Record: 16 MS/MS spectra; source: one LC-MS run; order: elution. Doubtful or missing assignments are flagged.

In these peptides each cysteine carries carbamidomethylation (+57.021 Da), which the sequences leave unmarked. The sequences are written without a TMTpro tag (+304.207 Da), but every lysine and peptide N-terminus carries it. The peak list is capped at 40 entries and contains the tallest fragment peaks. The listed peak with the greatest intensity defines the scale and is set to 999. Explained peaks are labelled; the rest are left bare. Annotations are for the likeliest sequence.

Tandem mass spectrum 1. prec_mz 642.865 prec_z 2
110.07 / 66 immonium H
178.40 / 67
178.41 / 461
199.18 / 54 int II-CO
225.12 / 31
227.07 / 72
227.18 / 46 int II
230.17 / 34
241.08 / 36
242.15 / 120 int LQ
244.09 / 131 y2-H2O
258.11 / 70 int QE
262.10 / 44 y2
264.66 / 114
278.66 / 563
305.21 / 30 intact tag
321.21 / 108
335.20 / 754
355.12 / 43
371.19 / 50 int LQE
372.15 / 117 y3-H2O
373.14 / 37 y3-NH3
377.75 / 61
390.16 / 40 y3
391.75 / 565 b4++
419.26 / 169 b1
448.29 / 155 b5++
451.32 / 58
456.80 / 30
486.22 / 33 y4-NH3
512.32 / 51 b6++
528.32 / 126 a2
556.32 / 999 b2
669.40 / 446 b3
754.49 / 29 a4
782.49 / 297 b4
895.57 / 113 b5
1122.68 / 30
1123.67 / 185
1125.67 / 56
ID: NHIILQEN
Assignment confidence: very high, 99%
Molecular formula: C50[13C]7H94N14[15N]2O17 | Monoisotopic mass: 1283.7158 Da | Bonds covered: 6 of 7 | Residues the ladder does not order: E7-N8

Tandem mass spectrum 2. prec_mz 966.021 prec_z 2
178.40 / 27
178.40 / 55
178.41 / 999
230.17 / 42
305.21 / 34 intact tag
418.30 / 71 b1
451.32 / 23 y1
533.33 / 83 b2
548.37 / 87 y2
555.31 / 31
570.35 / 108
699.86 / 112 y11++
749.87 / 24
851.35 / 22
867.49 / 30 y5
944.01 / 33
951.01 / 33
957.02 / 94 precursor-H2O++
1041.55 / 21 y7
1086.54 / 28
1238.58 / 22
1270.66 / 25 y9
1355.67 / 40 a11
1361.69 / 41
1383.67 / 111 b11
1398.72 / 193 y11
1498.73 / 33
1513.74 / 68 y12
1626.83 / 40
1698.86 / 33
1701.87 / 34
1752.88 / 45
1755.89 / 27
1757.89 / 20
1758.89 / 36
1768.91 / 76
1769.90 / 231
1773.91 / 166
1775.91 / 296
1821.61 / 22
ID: IDGATQSSPAEPK plus a sodium ion in place of a proton (+21.982 Da), site not determined
Assignment confidence: high, 90%

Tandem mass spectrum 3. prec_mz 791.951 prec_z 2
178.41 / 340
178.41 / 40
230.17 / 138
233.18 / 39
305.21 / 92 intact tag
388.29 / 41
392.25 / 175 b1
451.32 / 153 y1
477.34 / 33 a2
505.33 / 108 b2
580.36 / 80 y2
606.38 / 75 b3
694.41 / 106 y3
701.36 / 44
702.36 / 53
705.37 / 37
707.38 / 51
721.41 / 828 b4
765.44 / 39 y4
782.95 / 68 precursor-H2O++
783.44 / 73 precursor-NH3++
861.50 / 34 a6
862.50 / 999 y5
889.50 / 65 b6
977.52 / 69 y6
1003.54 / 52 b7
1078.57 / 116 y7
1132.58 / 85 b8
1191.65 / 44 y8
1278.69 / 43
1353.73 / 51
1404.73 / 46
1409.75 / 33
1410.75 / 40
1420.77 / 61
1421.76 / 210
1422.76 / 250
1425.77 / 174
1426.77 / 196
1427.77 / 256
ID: SITDPANEK
Assignment confidence: very high, 99%
Molecular formula: C56[13C]14H117N13[15N]4O23 | Monoisotopic mass: 1581.8859 Da | Bonds covered: 8 of 8 | Residues the ladder does not order: none

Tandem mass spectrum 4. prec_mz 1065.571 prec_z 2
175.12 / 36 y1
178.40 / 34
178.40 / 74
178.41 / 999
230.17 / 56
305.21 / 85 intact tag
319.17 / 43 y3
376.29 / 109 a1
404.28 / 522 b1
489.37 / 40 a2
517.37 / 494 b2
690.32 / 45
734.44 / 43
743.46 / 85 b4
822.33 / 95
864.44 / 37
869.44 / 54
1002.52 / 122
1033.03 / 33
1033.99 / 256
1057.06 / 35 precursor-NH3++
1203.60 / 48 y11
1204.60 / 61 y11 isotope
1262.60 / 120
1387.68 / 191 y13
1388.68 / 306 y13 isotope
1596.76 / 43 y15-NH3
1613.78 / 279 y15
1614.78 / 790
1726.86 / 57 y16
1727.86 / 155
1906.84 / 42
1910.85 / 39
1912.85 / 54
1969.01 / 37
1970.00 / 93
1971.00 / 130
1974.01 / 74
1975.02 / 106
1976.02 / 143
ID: VIPEPSPTSQTIQEGSR
Assignment confidence: high, 90%
Molecular formula: C85[13C]7H153N23[15N]2O32 | Monoisotopic mass: 2129.1289 Da | Bonds covered: 6 of 16 | Residues the ladder does not order: P3-E4, P5-S6, P7-E14, G15-S16

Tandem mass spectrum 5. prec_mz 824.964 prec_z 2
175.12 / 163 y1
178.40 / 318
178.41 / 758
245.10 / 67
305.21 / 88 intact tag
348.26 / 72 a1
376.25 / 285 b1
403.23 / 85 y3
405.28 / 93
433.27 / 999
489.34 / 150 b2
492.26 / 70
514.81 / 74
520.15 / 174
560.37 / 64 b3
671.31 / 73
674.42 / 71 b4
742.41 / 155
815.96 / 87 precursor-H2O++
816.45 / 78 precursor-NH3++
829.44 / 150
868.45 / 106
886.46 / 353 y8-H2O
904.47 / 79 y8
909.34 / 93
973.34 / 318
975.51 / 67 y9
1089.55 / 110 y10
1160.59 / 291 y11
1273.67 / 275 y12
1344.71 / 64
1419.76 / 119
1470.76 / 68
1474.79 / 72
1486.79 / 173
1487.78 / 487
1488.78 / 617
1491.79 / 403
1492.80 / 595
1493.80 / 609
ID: AIANASTLAEVER
Assignment confidence: very high, 99%
Molecular formula: C64[13C]7H122N18[15N]2O24 | Monoisotopic mass: 1647.9116 Da | Bonds covered: 7 of 12 | Residues the ladder does not order: S6-E10, V11-E12

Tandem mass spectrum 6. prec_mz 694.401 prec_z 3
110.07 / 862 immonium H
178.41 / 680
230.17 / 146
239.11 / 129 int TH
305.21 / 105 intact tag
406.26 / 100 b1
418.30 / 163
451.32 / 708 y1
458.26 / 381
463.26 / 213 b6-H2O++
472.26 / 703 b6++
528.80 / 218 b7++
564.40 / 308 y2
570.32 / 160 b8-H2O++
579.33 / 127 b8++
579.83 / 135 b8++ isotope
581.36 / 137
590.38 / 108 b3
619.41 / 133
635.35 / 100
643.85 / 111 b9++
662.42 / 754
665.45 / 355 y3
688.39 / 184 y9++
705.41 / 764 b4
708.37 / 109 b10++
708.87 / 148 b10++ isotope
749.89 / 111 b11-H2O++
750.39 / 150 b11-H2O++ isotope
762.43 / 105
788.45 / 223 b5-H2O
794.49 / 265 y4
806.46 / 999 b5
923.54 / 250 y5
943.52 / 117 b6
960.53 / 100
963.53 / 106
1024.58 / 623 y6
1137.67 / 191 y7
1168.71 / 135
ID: TLADTHLTEETLK at M+1
Assignment confidence: very high, 99%
Molecular formula: C79[13C]14H156N18[15N]4O30 | Monoisotopic mass: 2079.1709 Da | Bonds covered: 11 of 12 | Residues the ladder does not order: L2-A3

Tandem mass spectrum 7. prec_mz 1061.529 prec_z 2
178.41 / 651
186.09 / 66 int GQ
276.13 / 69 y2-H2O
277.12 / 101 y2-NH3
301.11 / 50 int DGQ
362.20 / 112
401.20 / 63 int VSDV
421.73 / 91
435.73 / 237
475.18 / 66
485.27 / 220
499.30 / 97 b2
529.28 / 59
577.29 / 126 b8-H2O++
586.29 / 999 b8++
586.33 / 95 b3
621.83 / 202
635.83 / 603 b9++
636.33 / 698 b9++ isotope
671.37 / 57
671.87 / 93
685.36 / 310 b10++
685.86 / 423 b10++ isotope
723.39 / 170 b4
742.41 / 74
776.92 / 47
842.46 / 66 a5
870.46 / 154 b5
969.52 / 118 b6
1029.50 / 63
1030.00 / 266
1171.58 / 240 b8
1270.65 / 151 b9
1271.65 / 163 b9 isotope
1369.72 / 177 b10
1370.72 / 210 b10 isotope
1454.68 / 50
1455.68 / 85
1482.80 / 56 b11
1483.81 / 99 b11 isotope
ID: GHSHFVSDVVISSDGQF
Assignment confidence: very high, 99%
Molecular formula: C88[13C]7H141N23[15N]2O30 | Monoisotopic mass: 2121.0452 Da | Bonds covered: 9 of 16 | Residues the ladder does not order: G1-H2, S7-D8, S12-F17

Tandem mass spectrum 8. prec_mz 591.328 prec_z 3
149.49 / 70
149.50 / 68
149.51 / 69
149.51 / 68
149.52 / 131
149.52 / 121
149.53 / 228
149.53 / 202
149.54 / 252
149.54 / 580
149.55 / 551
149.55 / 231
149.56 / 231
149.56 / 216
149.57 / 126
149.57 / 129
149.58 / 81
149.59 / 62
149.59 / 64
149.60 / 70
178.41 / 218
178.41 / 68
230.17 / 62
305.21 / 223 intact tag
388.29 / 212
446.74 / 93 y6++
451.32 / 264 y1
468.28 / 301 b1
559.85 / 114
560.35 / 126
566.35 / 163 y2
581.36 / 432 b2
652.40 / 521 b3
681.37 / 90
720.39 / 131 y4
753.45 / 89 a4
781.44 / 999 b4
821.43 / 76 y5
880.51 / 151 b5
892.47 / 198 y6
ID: YLAEVATGD[-18.0106]DK
Assignment confidence: low, 45%
Also possible: YLAEVAT[-18.0106]GDDK (very low, 30%)

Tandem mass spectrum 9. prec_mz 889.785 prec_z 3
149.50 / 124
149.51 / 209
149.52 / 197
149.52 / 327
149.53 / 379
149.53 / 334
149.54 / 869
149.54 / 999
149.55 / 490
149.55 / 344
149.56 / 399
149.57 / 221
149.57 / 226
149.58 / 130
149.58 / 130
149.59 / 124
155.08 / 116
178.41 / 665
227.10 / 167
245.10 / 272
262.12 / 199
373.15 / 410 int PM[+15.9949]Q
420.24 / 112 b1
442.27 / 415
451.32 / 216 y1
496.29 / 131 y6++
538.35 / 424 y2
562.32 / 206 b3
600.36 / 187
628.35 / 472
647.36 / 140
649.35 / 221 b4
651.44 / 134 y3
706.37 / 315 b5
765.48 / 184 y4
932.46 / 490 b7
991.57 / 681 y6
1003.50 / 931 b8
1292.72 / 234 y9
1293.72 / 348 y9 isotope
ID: DAASGPEAPM[+15.9949]QPGFPENLSK
Assignment confidence: high, 85%
Molecular formula: C104[13C]14H185N25[15N]4O38S | Monoisotopic mass: 2666.3507 Da | Bonds covered: 12 of 19 | Residues the ladder does not order: P6-E7, P9-Q11, P12-F14, P15-E16

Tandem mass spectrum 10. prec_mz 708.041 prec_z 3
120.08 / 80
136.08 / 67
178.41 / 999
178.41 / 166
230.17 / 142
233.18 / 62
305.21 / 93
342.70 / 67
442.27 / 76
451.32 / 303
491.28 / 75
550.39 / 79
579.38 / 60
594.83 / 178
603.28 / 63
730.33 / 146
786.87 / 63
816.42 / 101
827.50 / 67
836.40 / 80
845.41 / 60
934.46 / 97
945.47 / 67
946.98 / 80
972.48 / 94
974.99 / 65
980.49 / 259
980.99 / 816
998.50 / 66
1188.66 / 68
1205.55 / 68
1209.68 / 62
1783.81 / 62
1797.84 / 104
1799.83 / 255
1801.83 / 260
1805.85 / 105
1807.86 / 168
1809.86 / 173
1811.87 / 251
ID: unidentified

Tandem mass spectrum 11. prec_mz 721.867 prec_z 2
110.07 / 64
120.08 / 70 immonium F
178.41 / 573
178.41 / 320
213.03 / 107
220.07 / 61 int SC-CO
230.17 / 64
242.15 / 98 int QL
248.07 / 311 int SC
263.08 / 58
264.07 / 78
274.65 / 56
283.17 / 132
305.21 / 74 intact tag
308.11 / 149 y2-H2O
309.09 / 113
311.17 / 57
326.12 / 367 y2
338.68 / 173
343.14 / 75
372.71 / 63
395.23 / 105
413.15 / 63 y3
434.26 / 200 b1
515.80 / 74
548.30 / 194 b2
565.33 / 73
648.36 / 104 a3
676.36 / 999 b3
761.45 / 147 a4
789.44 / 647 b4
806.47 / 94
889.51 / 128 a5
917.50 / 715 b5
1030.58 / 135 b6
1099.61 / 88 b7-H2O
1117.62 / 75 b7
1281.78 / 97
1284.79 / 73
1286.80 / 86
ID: ENQLQLSCF
Assignment confidence: very high, 99%
Molecular formula: C56[13C]7H100N14[15N]2O20S | Monoisotopic mass: 1441.7196 Da | Bonds covered: 7 of 8 | Residues the ladder does not order: C8-F9

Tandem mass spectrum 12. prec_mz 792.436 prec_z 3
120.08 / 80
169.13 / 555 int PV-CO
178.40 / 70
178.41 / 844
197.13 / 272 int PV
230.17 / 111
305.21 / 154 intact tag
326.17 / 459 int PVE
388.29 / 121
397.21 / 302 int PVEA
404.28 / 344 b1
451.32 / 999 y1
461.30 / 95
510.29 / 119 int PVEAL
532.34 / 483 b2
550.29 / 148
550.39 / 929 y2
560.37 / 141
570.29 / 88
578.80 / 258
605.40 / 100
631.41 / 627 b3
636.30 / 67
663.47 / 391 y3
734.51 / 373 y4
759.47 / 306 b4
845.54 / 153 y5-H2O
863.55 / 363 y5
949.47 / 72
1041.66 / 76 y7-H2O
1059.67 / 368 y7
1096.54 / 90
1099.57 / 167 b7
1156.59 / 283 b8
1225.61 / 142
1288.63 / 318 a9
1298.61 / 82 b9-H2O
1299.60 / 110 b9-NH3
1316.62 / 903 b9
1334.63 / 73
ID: VQVQD[-18.0106]NEGCPVEALVK
Assignment confidence: low, 55%
Also possible: VQVQDNE[-18.0106]GCPVEALVK (very low, 35%)

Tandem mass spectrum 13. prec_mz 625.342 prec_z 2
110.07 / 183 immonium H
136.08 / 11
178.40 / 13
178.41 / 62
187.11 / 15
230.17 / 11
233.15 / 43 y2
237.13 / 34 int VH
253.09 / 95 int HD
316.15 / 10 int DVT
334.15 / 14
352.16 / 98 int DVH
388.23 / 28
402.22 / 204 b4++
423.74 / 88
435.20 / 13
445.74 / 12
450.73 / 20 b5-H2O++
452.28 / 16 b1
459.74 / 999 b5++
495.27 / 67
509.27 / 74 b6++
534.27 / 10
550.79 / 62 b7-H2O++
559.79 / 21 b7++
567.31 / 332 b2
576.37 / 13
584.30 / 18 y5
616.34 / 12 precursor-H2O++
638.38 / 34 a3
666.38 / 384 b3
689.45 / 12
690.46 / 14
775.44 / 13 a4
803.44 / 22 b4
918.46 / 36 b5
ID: FDVHDVTL
Assignment confidence: very high, 99%
Molecular formula: C51[13C]7H89N11[15N]2O17 | Monoisotopic mass: 1248.6675 Da | Bonds covered: 7 of 7 | Residues the ladder does not order: none

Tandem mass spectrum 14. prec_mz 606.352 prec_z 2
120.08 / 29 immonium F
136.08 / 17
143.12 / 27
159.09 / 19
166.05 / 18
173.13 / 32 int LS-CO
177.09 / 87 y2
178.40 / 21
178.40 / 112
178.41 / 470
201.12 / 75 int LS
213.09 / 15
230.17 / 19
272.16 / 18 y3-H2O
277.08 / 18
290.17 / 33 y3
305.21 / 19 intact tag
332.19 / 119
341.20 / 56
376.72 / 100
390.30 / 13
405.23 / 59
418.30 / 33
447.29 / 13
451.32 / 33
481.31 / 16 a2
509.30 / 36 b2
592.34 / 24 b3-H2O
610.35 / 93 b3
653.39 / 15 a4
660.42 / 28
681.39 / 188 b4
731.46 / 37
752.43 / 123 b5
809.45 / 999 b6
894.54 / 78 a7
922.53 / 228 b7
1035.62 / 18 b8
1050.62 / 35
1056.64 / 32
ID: GFTAAGILSA
Assignment confidence: very high, 99%
Molecular formula: C49[13C]7H91N11[15N]2O16 | Monoisotopic mass: 1210.6882 Da | Bonds covered: 7 of 9 | Residues the ladder does not order: G1-F2, S9-A10

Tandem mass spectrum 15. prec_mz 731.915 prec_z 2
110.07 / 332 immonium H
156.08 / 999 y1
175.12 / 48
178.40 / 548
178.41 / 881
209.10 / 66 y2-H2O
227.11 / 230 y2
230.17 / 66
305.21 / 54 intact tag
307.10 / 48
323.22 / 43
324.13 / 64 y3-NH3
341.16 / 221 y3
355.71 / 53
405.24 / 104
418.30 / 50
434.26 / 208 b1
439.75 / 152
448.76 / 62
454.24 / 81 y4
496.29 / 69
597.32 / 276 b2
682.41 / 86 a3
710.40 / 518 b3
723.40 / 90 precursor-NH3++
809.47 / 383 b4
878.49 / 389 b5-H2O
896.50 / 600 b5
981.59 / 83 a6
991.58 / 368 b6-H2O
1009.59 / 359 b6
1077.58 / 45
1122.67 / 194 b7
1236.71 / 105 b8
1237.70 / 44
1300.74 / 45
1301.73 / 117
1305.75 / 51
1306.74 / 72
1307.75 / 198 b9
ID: EYLVSLINAH
Assignment confidence: very high, 99%
Molecular formula: C61[13C]7H108N14[15N]2O19 | Monoisotopic mass: 1461.8152 Da | Bonds covered: 9 of 9 | Residues the ladder does not order: none

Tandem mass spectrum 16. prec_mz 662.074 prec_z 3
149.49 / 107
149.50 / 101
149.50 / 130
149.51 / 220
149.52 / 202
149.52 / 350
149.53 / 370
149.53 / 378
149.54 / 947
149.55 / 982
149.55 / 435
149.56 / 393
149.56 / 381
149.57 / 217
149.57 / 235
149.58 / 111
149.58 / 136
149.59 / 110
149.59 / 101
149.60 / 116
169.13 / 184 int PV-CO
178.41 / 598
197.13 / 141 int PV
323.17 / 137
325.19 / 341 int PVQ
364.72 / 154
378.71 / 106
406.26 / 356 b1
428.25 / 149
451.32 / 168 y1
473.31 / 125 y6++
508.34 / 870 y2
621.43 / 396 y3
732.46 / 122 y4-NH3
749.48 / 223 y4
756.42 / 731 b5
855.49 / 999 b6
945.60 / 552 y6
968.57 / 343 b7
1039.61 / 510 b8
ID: TPN[-17.0265]GVVLAPVQLGK
Assignment confidence: moderate, 70%

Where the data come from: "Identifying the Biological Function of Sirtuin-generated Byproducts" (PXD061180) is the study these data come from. Source species: Homo sapiens. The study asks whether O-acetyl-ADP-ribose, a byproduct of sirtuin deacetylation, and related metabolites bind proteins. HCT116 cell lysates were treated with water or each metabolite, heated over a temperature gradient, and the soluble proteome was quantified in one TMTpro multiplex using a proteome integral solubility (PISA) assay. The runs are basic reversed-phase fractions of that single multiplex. Experimental condition: strain: HCT116; material: cell lysate; extract: soluble fraction after 48-58 °C heat gradient; multiplexed treatments: water control, O-acetyl-ADP-ribose, ADP-ribose, nicotinamide, NAD, AMP (1 mM each). The proteins underwent trypsin digestion. The mass spectrometer used was Orbitrap Fusion Lumos, with HCD as the fragmentation method.